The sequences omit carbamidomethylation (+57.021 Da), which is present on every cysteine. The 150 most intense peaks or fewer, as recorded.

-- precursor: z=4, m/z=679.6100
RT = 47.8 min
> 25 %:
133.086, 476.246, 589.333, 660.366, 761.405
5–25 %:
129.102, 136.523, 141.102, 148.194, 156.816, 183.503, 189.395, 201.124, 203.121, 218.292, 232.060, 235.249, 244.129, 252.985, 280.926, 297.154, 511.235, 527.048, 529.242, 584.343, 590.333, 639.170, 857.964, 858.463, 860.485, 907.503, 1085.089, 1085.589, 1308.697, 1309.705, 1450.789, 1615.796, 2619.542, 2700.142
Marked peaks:
| m/z | ion |
|---|---|
| 476.246 | y4+ |
| 589.333 | y5+ +I |
| 660.366 | y6+ +A |
| 761.405 | y7+ +T |
| 860.485 | y8+ +V |
| 857.964 | y16++ |
| 907.503 | y17++ +V |
| 244.129 | b3+ +AAT |
| 129.102 | y1-H2O+ |
| 297.154 | b4-H2O+ |
| 529.242 | b6-H2O+ |
| 201.124 | internal-VT |
| 590.333 | y5+ M+1 |
| 858.463 | y16++ M+1 |
Possible sequences:
- AATATMPASVVGQRPTIAMVTAINSQK as its M+1 isotope - 85%
Molecular formula: C115H200N34O37S2
Calculated mass: 2713.4255 Da
Matched intensity: 57%
Organism: Homo sapiens
Neutral mass: 2714.411 Da (M+1 peak)

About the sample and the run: Sample: Homo sapiens. Digestion: trypsin. Method used for fragmentation: HCD.